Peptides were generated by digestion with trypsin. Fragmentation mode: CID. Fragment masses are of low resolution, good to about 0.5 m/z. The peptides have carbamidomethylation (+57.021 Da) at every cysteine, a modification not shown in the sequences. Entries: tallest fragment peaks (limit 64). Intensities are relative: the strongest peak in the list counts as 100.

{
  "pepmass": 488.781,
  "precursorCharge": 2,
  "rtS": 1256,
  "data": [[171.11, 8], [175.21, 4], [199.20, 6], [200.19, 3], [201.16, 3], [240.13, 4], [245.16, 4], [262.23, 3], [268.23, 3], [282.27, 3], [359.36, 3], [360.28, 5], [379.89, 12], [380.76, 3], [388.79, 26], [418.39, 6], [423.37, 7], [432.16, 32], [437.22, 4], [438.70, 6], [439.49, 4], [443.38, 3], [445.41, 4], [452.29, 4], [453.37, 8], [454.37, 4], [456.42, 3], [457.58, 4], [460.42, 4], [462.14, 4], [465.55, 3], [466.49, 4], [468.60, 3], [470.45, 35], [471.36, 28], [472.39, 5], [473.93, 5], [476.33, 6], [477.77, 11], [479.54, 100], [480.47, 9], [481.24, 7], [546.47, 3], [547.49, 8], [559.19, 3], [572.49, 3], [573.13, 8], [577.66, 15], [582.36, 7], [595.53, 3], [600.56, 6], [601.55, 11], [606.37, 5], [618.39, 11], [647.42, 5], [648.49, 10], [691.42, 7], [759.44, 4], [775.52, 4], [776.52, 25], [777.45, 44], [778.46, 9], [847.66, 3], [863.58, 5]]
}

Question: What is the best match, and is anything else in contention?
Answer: LSGTAEK[Label:13C(6)15N(2)]PR[Label:13C(6)15N(4)]
Probability correct: 99%
Other possibilities: nothing close

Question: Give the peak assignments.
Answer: 240.13 (b3-H2O), 282.27 (y2), 359.36 (b4), 379.89 (y7-H2O^2), 388.79 (y7^2), 418.39 (y3), 432.16 (y8^2), 479.54 (parent-H2O^2), 547.49 (y4), 559.19 (b6), 601.55 (y5-NH3), 618.39 (y5), 759.44 (y7-NH3), 775.52 (b8-NH3), 776.52 (y7), 863.58 (y8)

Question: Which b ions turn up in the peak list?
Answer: b4 and b6.

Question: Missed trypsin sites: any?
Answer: Missed cleavages: none.

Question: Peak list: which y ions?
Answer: y2, y3, y4, y5, y7 and y8.

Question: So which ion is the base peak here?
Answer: The peak at m/z 479.54 comes from parent-H2O^2, that is, the whole peptide after loss of water.